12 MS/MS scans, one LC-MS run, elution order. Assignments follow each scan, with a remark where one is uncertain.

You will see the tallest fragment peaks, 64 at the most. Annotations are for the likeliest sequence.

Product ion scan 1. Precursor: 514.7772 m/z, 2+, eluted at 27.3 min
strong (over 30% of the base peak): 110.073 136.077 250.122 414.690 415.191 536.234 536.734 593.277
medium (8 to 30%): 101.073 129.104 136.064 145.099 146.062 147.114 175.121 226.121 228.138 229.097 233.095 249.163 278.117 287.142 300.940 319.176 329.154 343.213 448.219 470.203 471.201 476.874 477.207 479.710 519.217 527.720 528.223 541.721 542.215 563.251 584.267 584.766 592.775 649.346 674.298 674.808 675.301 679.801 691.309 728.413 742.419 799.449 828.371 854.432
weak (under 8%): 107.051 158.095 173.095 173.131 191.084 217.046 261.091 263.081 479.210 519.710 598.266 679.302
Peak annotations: 158.095 [y1-NH3]; 175.121 [y1]; 229.097 [b2]; 343.213 [y3]; 728.413 [y7]; 799.449 [y8]
Candidate: NNASANLPAR isolated at M+1
Assignment confidence: low, 55%
Neutral mass: 1027.540 Da (M+1 peak)

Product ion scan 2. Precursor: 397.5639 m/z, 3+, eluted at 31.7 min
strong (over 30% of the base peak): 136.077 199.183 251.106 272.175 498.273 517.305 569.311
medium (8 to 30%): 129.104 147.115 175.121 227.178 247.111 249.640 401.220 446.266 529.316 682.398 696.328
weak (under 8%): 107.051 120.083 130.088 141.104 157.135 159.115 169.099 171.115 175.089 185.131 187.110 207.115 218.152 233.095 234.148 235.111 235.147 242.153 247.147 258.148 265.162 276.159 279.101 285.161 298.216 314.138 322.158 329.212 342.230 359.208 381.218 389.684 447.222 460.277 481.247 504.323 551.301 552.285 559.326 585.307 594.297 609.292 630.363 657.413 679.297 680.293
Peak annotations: none made
Candidate: unknown
Neutral mass: 1189.670 Da

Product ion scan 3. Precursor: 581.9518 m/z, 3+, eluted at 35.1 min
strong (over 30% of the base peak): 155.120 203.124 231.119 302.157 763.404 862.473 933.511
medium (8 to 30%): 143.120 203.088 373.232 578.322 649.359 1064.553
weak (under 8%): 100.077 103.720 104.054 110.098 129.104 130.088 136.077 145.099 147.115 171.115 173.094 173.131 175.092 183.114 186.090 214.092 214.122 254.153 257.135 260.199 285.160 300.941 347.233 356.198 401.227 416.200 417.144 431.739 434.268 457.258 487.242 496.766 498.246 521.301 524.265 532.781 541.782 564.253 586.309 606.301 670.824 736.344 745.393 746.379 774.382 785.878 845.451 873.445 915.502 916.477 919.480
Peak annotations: 104.054 [imm. M]; 136.077 [imm. Y]; 145.099 [a2]; 173.094 [b2]; 254.153 [b3-H2O]; 431.739 [y7^2+]; 457.258 [y4]; 541.782 [y9^2+]; 606.301 [y10^2+]; 670.824 [y11^2+]; 736.344 [y12^2+]; 785.878 [y13^2+]; 862.473 [y7]; 919.480 [y8]
Candidate: ATVMEEYGYNKPNAR isolated at M+1
Assignment confidence: fairly high, 90%
Mods: none
Formula: C75H115N21O25S
Share of listed intensity explained: 11%
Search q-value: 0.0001
Neutral mass: 1742.834 Da (M+1 peak)

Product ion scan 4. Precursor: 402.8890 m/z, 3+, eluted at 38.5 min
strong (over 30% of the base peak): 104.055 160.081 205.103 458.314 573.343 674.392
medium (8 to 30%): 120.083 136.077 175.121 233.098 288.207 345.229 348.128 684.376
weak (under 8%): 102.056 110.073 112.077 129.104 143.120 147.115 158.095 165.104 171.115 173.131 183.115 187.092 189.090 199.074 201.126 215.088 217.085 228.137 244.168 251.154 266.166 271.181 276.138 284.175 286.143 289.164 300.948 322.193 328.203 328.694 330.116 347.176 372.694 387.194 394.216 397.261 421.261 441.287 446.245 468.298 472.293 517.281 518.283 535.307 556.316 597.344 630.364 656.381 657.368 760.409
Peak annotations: 102.056 [imm. E]; 110.073 [imm. H]; 120.083 [imm. F]; 129.104 [y1-H2O]; 136.077 [imm. Y]; 147.115 [y1]; 266.166 [y2-H2O]; 276.138 [b2]; 284.175 [y2]; 347.176 [b3]; 397.261 [y3]; 446.245 [b4]; 468.298 [y4]; 597.344 [y5]; 760.409 [y6]
Candidate: FQAVYEAIHK isolated at M+1
Assignment confidence: fairly high, 90%
Mods: none
Formula: C57H84N14O15
Share of listed intensity explained: 12%
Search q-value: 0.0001
Neutral mass: 1205.645 Da (M+1 peak)

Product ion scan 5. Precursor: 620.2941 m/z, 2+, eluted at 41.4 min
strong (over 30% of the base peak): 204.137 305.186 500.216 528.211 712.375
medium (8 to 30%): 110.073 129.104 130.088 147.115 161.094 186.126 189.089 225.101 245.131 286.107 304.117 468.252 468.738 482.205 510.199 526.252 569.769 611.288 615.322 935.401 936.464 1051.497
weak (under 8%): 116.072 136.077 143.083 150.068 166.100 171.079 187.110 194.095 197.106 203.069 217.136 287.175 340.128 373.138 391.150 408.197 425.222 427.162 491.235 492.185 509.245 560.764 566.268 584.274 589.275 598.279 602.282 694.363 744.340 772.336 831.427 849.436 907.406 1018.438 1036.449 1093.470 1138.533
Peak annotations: 110.073 [imm. H]; 129.104 [y1-H2O]; 130.088 [y1-NH3]; 136.077 [imm. Y]; 147.115 [y1]; 161.094 [a2]; 171.079 [b2-H2O]; 186.126 [y2-H2O]; 187.110 [y2-NH3]; 189.089 [b2]; 197.106 [internal-SH-CO]; 203.069 [internal-SD]; 204.137 [y2]; 217.136 [internal-PF-CO]; 225.101 [internal-SH]; 245.131 [internal-PF]; 286.107 [b3-H2O]; 287.175 [y3-H2O]; 304.117 [b3]; 305.186 [y3]; 340.128 [internal-DSH]; 373.138 [b4-H2O]; 391.150 [b4]; 408.197 [internal-PFY]; 425.222 [y7^2+]; 427.162 [internal-SDSH]; 468.252 [y4]; 468.738 [y8^2+]; 500.216 [a5]; 509.245 [internal-PFYT]; 510.199 [b5-H2O]; 526.252 [y9^2+]; 528.211 [b5]; 560.764 [y10-H2O^2+]; 566.268 [internal-PFYTG]; 569.769 [y10^2+]; 611.288 [prec-H2O^2+]; 615.322 [y5]; 694.363 [y6-H2O]; 712.375 [y6]; 744.340 [a7]; 772.336 [b7]; 831.427 [y7-H2O]; 849.436 [y7]; 907.406 [a8]; 935.401 [b8]; 936.464 [y8]; 1018.438 [b9-H2O]; 1036.449 [b9]; 1051.497 [y9]; 1093.470 [b10]; 1138.533 [y10]
Candidate: TSDSHPFYTGK
Assignment confidence: high, 99%
Mods: none
Formula: C55H78N14O19
Share of listed intensity explained: 92%
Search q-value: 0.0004
Neutral mass: 1238.574 Da

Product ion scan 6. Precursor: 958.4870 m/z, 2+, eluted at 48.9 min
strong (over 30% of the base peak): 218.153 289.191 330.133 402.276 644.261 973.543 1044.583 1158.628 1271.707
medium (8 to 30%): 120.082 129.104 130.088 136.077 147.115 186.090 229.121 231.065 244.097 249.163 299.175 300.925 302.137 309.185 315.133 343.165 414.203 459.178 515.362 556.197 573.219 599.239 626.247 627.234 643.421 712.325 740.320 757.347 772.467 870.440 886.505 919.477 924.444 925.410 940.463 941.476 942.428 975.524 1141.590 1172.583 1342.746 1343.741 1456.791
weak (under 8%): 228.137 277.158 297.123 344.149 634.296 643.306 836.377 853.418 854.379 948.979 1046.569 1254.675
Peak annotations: 129.104 [y1-H2O]; 130.088 [y1-NH3]; 147.115 [y1]; 186.090 [internal-NA]; 218.153 [y2]; 228.137 [internal-LN]; 229.121 [internal-VE]; 231.065 [b2]; 244.097 [internal-EN]; 289.191 [y3]; 297.123 [internal-ENA-H2O]; 299.175 [internal-NAL]; 302.137 [a3]; 315.133 [internal-ENA]; 330.133 [b3]; 343.165 [internal-VEN]; 344.149 [internal-DVE]; 402.276 [y4]; 414.203 [internal-VENA]; 459.178 [b4]; 515.362 [y5]; 556.197 [b5-NH3]; 573.219 [b5]; 626.247 [b6-H2O]; 627.234 [b6-NH3]; 643.421 [y6]; 644.261 [b6]; 740.320 [b7-NH3]; 757.347 [b7]; 772.467 [y7]; 886.505 [y8]; 925.410 [b9-NH3]; 942.428 [b9]; 948.979 [prec-H2O^2+]; 973.543 [y9]; 1044.583 [y10]; 1141.590 [y11-NH3]; 1158.628 [y11]; 1254.675 [y12-NH3]; 1271.707 [y12]; 1342.746 [y13]; 1343.741 [y13 13C]; 1456.791 [y14]
Candidate: DDVENALNASNEQLIAAK isolated at M+1
Assignment confidence: high, 99%
Mods: none
Formula: C79H131N23O32
Share of listed intensity explained: 83%
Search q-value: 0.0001
Neutral mass: 1914.959 Da (M+1 peak)

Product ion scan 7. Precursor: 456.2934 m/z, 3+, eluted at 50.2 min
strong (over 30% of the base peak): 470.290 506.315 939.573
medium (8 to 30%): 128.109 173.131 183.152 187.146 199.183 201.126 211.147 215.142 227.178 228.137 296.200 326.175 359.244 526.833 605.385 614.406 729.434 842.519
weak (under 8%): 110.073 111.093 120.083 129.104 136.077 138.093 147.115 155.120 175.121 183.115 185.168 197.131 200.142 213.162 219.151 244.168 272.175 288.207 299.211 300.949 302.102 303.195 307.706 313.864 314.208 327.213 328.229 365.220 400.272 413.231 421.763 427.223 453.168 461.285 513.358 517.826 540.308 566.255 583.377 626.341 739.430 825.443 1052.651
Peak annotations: 173.131 [a2]; 175.121 [y1]; 183.115 [b2-H2O]; 183.152 [internal-LP-CO]; 187.146 [internal-TI-CO]; 197.131 [internal-TI-H2O]; 199.183 [internal-IL-CO]; 201.126 [b2]; 211.147 [internal-LP]; 215.142 [internal-TI]; 227.178 [internal-IL]; 272.175 [y2]; 296.200 [b3-H2O]; 307.706 [y5^2+]; 314.208 [b3]; 326.175 [internal-PID]; 328.229 [internal-TIL]; 365.220 [y6^2+]; 400.272 [y3]; 421.763 [y7^2+]; 427.223 [internal-PIDT]; 461.285 [y8-H2O^2+]; 470.290 [y8^2+]; 513.358 [y4]; 517.826 [y9-H2O^2+]; 526.833 [y9^2+]; 540.308 [internal-PIDTI]; 583.377 [y10^2+]; 614.406 [y5]; 729.434 [y6]; 842.519 [y7]; 939.573 [y8]; 1052.651 [y9]
Candidate: VTILPIDTIKPR isolated at M+1
Assignment confidence: high, 99%
Mods: none
Formula: C63H112N16O17
Share of listed intensity explained: 72%
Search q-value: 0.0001
Neutral mass: 1365.858 Da (M+1 peak)

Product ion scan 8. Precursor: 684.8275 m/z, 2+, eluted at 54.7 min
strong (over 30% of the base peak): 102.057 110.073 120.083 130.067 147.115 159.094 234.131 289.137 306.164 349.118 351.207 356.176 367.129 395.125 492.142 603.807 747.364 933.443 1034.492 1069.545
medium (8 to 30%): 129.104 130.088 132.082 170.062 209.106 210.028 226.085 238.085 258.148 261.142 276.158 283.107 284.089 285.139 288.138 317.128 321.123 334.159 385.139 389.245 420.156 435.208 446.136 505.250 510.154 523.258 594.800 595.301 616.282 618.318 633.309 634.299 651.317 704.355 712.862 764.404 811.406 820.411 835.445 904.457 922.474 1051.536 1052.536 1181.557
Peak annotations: 102.057 [imm. E]; 120.083 [imm. F]; 129.104 [y1-H2O]; 130.088 [y1-NH3]; 147.115 [y1]; 159.094 [imm. W]; 258.148 [y2-H2O]; 276.158 [y2]; 306.164 [a2]; 334.159 [b2]; 389.245 [y3]; 435.208 [b3]; 618.318 [y5]; 747.364 [y6]; 933.443 [y7]; 1034.492 [y8]; 1181.557 [y9]
Candidate: WFTWENDLEK isolated at M+1
Assignment confidence: high, 99%
Mods: none
Formula: C65H86N14O19
Share of listed intensity explained: 36%
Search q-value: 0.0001
Neutral mass: 1367.640 Da (M+1 peak)

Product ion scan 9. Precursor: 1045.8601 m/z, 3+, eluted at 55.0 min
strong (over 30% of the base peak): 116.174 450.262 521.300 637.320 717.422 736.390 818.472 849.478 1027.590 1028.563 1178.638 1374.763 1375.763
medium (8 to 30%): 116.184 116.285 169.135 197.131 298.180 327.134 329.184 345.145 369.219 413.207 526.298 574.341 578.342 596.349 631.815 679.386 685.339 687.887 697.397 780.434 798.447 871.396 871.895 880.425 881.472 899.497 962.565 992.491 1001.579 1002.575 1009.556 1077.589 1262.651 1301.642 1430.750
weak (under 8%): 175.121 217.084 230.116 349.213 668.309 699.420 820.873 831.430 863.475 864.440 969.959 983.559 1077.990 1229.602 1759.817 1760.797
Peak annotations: 175.121 [y1]; 230.116 [b2]; 298.180 [internal-TPV]; 327.134 [b3-H2O]; 345.145 [b3]; 413.207 [internal-DTPV]; 526.298 [internal-PVTDI]; 637.320 [y5]; 668.309 [b6-NH3]; 685.339 [b6]; 687.887 [y12^2+]; 736.390 [y6]; 820.873 [b16-H2O^2+]; 849.478 [y7]; 864.440 [b8-NH3]; 871.396 [b17-H2O^2+]; 871.895 [b17-NH3^2+]; 962.565 [y8]; 969.959 [b19-NH3^2+]; 992.491 [b9-NH3]; 1077.589 [y9]; 1077.990 [b21-NH3^2+]; 1178.638 [y10]; 1301.642 [b11]; 1374.763 [y12]; 1375.763 [y12 13C]; 1759.817 [b17]
Candidate: QTDPSRPVQYEGGGADTPVTDIIVPMYAR isolated at M+2
Assignment confidence: fairly high, 90%
Mods: none
Formula: C136H213N37O46S
Share of listed intensity explained: 41%
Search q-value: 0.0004
Neutral mass: 3134.558 Da (M+2 peak)

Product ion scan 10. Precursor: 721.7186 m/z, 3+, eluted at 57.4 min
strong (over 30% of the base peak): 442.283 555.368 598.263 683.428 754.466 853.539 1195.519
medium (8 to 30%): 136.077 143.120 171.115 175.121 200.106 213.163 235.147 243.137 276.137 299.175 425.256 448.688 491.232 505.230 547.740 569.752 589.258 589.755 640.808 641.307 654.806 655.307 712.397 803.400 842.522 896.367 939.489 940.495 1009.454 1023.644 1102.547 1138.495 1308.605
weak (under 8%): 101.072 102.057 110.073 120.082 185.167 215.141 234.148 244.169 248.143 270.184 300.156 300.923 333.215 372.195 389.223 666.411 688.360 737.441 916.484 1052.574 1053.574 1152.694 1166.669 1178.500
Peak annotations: 101.072 [imm. Q]; 102.057 [imm. E]; 110.073 [imm. H]; 171.115 [a2]; 175.121 [y1]; 185.167 [internal-IV-CO]; 200.106 [internal-AQ]; 213.163 [internal-IV]; 215.141 [internal-LE-CO]; 243.137 [internal-LE]; 270.184 [internal-GIV]; 299.175 [internal-VAQ]; 300.156 [a3]; 425.256 [y4-NH3]; 442.283 [y4]; 448.688 [b8^2+]; 505.230 [b9^2+]; 555.368 [y5]; 569.752 [b10^2+]; 589.258 [b11-H2O^2+]; 589.755 [b11-NH3^2+]; 598.263 [b11^2+]; 654.806 [b12^2+]; 655.307 [b12^2+ 13C]; 683.428 [y6]; 737.441 [y7-NH3]; 754.466 [y7]; 853.539 [y8]; 896.367 [b8]; 1009.454 [b9]; 1023.644 [y10]; 1138.495 [b10]; 1152.694 [y11]; 1178.500 [b11-NH3]; 1195.519 [b11]; 1308.605 [b12]
Candidate: TPEMHADNLEGIVAQIPGIR isolated at M+2
Assignment confidence: high, 99%
Mods: none
Formula: C93H153N27O30S
Share of listed intensity explained: 74%
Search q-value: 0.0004
Neutral mass: 2162.134 Da (M+2 peak)

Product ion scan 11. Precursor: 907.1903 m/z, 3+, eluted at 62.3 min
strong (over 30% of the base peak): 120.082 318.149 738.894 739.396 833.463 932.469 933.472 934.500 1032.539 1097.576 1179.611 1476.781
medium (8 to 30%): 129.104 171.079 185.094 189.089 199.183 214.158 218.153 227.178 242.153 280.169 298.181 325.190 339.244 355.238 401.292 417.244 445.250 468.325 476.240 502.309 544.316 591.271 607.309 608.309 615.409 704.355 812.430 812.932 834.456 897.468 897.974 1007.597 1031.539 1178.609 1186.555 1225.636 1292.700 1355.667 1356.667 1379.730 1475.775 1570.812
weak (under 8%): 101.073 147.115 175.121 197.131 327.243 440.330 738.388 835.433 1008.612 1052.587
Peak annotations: 101.073 [imm. Q]; 120.082 [imm. F]; 175.121 [y1]; 199.183 [a2]; 227.178 [b2]; 242.153 [internal-LAG]; 318.149 [internal-PYG]; 327.243 [a4]; 339.244 [internal-PLK]; 355.238 [b4]; 401.292 [y3]; 440.330 [a5]; 468.325 [b5]; 833.463 [y7]; 1052.587 [y19^2+]; 1097.576 [y9]; 1225.636 [y10]
Candidate: ILAGLFPLKPTAASLQYTPYGDILR isolated at M+1
Assignment confidence: fairly high, 90%
Mods: none
Formula: C129H204N30O34
Share of listed intensity explained: 31%
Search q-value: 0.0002
Neutral mass: 2718.549 Da (M+1 peak)

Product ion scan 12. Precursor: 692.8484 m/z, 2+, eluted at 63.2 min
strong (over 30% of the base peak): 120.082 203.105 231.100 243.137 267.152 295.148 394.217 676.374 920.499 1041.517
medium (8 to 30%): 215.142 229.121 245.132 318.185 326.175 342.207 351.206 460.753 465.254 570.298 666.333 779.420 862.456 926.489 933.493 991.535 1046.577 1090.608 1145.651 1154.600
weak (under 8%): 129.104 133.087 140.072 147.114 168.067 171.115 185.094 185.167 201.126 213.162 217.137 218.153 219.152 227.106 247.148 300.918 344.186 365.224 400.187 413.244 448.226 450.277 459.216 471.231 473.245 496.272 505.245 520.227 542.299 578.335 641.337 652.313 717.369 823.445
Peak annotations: 120.082 [imm. F]; 129.104 [y1-H2O]; 147.114 [y1]; 201.126 [y2-NH3]; 203.105 [a2]; 218.153 [y2]; 231.100 [b2]; 326.175 [b3-H2O]; 344.186 [b3]; 365.224 [y3]; 459.216 [b4]; 666.333 [y6]; 779.420 [y7]; 926.489 [y8]; 1041.517 [y9]; 1154.600 [y10]
Candidate: TEIDFLN(-nh3)GFFAK
Assignment confidence: medium, 70%
Neutral mass: 1383.682 Da

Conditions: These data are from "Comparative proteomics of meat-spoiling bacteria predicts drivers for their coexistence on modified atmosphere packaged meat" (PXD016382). Experimental condition: material: bacterial cells; medium: meat simulation medium; time: exponential growth phase. enzyme=trypsin. Fragmentation by HCD; spectra measured on Q Exactive HF-X.